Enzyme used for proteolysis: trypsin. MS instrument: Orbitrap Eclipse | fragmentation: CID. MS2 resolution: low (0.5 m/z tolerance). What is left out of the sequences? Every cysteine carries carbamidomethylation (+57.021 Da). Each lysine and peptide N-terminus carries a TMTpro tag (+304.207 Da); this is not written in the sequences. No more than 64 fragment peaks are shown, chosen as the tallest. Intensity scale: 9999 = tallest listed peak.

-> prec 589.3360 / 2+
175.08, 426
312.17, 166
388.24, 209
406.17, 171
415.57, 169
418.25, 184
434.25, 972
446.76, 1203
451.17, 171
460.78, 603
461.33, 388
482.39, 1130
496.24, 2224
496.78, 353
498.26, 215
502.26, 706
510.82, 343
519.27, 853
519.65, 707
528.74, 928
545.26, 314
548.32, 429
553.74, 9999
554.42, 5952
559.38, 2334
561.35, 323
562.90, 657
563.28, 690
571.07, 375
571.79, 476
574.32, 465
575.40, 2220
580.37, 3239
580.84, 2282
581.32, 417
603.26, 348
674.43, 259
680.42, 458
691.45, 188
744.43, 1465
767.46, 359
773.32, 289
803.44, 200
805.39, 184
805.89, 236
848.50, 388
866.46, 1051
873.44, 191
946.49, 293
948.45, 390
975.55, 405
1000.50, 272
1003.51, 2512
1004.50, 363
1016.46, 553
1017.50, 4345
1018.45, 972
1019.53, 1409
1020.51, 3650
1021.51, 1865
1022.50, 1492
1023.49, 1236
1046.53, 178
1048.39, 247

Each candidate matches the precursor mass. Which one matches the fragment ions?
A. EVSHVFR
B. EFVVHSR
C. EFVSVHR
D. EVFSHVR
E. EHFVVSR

C, i.e. EFVSVHR.

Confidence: 99%
Matched peaks: 175.08 = y1, 312.17 = y2, 434.25 = b1, 498.26 = y4, 563.28 = b2-H2O, 580.37 = p-H2O 2+, 680.42 = b3, 744.43 = y6, 767.46 = b4, 848.50 = b5-H2O, 866.46 = b5, 975.55 = a6, 1003.51 = b6, 1004.50 = b6 13C